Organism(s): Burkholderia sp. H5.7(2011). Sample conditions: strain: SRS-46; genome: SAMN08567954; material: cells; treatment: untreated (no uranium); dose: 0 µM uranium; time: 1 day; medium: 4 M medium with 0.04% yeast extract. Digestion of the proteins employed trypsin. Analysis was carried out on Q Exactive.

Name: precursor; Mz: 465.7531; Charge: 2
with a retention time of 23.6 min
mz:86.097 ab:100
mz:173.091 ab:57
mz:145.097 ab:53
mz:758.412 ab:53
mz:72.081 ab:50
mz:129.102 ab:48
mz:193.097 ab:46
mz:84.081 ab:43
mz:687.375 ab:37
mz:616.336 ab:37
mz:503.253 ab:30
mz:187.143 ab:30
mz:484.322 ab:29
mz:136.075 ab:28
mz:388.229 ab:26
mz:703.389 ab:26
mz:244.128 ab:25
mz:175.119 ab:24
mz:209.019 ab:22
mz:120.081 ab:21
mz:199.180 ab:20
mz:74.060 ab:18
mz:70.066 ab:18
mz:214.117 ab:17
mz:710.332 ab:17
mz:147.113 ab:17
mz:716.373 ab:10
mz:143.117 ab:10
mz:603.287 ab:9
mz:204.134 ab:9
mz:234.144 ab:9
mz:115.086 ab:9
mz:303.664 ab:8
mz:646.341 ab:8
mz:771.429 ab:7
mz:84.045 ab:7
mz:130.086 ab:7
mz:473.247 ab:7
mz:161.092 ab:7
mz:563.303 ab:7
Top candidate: TAAALDAAAR
Certainty: confident
Modifications: none
Formula: C38H67N13O14
Calculated mass: 929.4930 Da
Error: -1.5 ppm
Matched intensity: 47%
Bonds covered: 6 of 9
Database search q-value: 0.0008
Order not fixed by the main ion series: T1-A2
Assignments:
mz:86.097 ab:100 [imm L/I]
mz:173.091 ab:57 [b2]
mz:145.097 ab:53 [a2]
mz:758.412 ab:53 [y8]
mz:72.081 ab:50 [?]
mz:129.102 ab:48 [?]
mz:193.097 ab:46 [?]
mz:84.081 ab:43 [?]
mz:687.375 ab:37 [y7]
mz:616.336 ab:37 [y6]
mz:503.253 ab:30 [y5]
mz:187.143 ab:30 [?]
mz:484.322 ab:29 [?]
mz:136.075 ab:28 [?]
mz:388.229 ab:26 [y4]
mz:703.389 ab:26 [?]
mz:244.128 ab:25 [b3]
mz:175.119 ab:24 [y1]
mz:209.019 ab:22 [?]
mz:120.081 ab:21 [?]
mz:199.180 ab:20 [?]
mz:74.060 ab:18 [a1]
mz:70.066 ab:18 [?]
mz:214.117 ab:17 [internal AAA]
mz:710.332 ab:17 [?]
mz:147.113 ab:17 [?]
mz:716.373 ab:10 [?]
mz:143.117 ab:10 [?]
mz:603.287 ab:9 [?]
mz:204.134 ab:9 [?]
mz:234.144 ab:9 [?]
mz:115.086 ab:9 [?]
mz:303.664 ab:8 [?]
mz:646.341 ab:8 [?]
mz:771.429 ab:7 [?]
mz:84.045 ab:7 [?]
mz:130.086 ab:7 [?]
mz:473.247 ab:7 [?]
mz:161.092 ab:7 [?]
mz:563.303 ab:7 [?]